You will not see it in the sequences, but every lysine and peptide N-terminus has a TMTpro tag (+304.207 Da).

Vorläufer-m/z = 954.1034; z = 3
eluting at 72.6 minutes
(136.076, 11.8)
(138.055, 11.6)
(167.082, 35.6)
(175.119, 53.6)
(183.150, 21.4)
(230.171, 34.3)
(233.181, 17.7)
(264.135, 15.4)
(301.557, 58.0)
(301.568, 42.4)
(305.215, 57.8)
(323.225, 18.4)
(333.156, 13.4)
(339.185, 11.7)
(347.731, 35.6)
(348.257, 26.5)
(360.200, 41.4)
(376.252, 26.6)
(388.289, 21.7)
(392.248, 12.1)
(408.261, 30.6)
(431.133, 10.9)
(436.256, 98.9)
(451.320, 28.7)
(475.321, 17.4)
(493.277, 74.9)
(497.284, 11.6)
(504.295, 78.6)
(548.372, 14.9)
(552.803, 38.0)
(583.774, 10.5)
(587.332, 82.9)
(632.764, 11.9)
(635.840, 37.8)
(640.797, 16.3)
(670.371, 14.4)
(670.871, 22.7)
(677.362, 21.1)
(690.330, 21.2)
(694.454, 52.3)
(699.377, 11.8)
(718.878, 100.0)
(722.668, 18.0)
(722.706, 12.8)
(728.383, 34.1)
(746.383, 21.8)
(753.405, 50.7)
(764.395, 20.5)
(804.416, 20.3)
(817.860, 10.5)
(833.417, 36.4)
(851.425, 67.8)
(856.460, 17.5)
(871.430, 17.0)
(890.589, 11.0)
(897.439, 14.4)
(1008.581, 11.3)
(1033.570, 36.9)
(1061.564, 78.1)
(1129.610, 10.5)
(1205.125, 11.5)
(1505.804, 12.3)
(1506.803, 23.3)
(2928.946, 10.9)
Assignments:
175.12  y1
694.45  y3
347.73  y3++
504.30  y6++
436.26  b1
493.28  b2
677.36  b4
764.40  b5
851.43  b6
1061.56  b8
587.33  y8-H3PO4++
746.38  b5-H2O
833.42  b6-H2O
408.26  a1
1033.57  a8
305.22  cleaved tag
Putative peptide: MGPSSSPIPS[Phospho]PS[Phospho]PS[Phospho]PTDSKR
Reliability: high
Modifications: phosphorylation on S10, phosphorylation on S12 and phosphorylation on S14; Calculated monoisotopic mass: 2859.2813 Da; Mass error: +2.5 ppm; Organism: Mus musculus

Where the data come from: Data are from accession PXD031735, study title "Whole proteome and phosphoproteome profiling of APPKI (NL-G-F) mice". The sample derives from Mus musculus. Recorded for this sample: material: brain. The peptides result from digestion with trypsin. For these measurements the instrument was Q Exactive HF and fragmentation was done by HCD.